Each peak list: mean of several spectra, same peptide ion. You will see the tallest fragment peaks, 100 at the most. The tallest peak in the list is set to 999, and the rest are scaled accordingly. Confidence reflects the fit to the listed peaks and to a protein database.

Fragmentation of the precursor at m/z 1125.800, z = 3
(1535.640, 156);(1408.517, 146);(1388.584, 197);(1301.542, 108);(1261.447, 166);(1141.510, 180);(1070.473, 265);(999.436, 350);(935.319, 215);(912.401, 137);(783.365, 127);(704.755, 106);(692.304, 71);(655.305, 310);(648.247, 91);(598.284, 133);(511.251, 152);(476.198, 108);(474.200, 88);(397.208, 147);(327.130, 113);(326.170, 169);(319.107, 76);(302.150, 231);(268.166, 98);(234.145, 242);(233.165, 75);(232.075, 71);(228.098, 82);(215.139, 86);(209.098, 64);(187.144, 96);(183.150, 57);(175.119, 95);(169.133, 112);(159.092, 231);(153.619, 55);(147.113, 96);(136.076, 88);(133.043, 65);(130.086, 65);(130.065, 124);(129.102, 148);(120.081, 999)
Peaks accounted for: {"y1": 147.11, "y2": 234.15, "y3": 397.21, "y4": 511.25, "y5": 598.28, "y6": 655.31, "y7": 783.37, "y8": 912.40, "y9": 999.44, "y10": 1070.47, "y11": 1141.51, "y12": 1301.54, "y13": 1388.58, "y14": 1535.64, "b4": 476.20, "b6": 648.25, "b9": 935.32, "b12": 1261.45, "b13": 1408.52, "y1-H2O": 129.10, "y1-NH3": 130.09, "internal TL-CO": 187.14, "internal TL": 215.14, "internal C[+57.0215]A": 232.08, "internal SC[+57.0215]A": 319.11, "internal PDN": 327.13, "internal PDNF": 474.20, "internal PDNFFA": 692.30, "F immonium": 120.08, "C(cam) immonium": 133.04, "Y immonium": 136.08, "W immonium": 159.09}
Match: MGWTGDN[+0.9840]GDPDNFFATLFSC[+57.0215]AASEQGSNYSK [very strong, 98%]
Formula: C145H203N37O53S2
Calculated monoisotopic mass: 3374.3768 Da
From protein: Dipeptide-binding protein (dppA, P23847)
Residues: 431-461
Stretches of unproven order: M1-T4, G5-D6, N7-D9, P10-N12, F14-L17

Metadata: The sample is from Escherichia coli. The data were collected using HCD fragmentation.